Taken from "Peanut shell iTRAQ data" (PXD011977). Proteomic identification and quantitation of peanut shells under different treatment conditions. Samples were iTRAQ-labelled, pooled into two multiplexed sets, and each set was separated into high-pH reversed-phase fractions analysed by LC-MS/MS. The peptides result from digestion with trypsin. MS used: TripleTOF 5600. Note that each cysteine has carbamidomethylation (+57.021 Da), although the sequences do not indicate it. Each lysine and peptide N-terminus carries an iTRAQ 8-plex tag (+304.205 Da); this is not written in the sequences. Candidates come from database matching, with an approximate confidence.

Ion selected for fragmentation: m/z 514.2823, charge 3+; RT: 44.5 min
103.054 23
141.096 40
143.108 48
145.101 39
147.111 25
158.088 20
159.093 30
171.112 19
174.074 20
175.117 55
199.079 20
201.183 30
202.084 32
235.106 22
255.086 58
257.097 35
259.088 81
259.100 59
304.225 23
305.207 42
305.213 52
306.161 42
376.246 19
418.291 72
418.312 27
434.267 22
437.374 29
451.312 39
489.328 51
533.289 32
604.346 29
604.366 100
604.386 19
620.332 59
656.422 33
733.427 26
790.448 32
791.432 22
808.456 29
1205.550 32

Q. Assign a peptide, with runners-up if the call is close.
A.
1) IADFGLSNIMR - near certain

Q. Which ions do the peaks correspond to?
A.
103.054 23 ?
141.096 40 ?
143.108 48 ?
145.101 39 ?
147.111 25 ?
158.088 20 ?
159.093 30 ?
171.112 19 ?
174.074 20 ?
175.117 55 y1
199.079 20 ?
201.183 30 ?
202.084 32 ?
235.106 22 ?
255.086 58 ?
257.097 35 ?
259.088 81 ?
259.100 59 ?
304.225 23 ?
305.207 42 ?
305.213 52 intact tag
306.161 42 y2
376.246 19 ?
418.291 72 b1
418.312 27 ?
434.267 22 ?
437.374 29 ?
451.312 39 ?
489.328 51 b2
533.289 32 y4
604.346 29 ?
604.366 100 b3
604.386 19 ?
620.332 59 ?
656.422 33 ?
733.427 26 b4-H2O
790.448 32 b5-H2O
791.432 22 ?
808.456 29 b5
1205.550 32 ?

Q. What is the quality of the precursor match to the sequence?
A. Expected m/z 514.2868; deviation -8.8 ppm.

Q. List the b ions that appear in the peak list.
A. b1, b2, b3 and b5.

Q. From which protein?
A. non-specific serine/threonine protein kinase (Ahy_B04g073221, A0A444ZPV8), residues 574 to 584 (not unique: other genes encoding it, 3).

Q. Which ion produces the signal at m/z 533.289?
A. The identity of the m/z 533.289 peak is y4: the last 4 residues (NIMR), charge 1+.